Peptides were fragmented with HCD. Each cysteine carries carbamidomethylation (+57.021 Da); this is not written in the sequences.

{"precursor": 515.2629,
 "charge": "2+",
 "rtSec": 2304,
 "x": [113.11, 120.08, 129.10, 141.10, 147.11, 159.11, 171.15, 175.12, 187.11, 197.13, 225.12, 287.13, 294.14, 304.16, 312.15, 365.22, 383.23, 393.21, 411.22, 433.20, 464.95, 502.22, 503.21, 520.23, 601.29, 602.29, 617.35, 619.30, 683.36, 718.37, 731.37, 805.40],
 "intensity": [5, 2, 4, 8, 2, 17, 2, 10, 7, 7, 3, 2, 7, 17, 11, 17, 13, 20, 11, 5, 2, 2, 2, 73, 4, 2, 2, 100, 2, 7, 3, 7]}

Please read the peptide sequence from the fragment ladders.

Charge 2+ and m/z 515.2629 put the neutral mass of the precursor at 1028.511 Da.

y-ion ladder, read starting at the C-terminus, from H2O plus a proton (19.018):
y1 175.12: +156.10 = R
y2 304.16: +129.04 = E
y3 433.20: +129.04 = E
y4 520.23: +87.03 = S
y5 619.30: +99.07 = V
y6 718.37: +99.07 = V
y7 805.40: +87.03 = S
Mass difference, last y ion to MH+: 224.12 = residues left unassigned

b series from the N-terminal end, starting value H+ (1.007):
b 225.12: +224.11 = residues left unassigned
b 312.15: +87.03 = S
b 411.22: +99.07 = V

These steps get as far as <gap 224.11>SVVSEER, leaving the gaps open.

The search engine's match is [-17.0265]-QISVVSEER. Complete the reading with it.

Gap 224.11 -> [-17.0265]-QI (224.116)
The whole peptide comes to 1028.514 Da, against 1028.511 measured.

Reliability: 99%
Identified fragments:
175.12,y1
304.16,y2
433.20,y3
520.23,y4
619.30,y5
718.37,y6
805.40,y7
225.12,b2
312.15,b3
411.22,b4
287.13,y2-NH3
502.22,y4-H2O
503.21,y4-NH3
601.29,y5-H2O
294.14,b3-H2O
393.21,b4-H2O
197.13,a2
383.23,a4
159.11,int(SV-CO)
187.11,int(SV)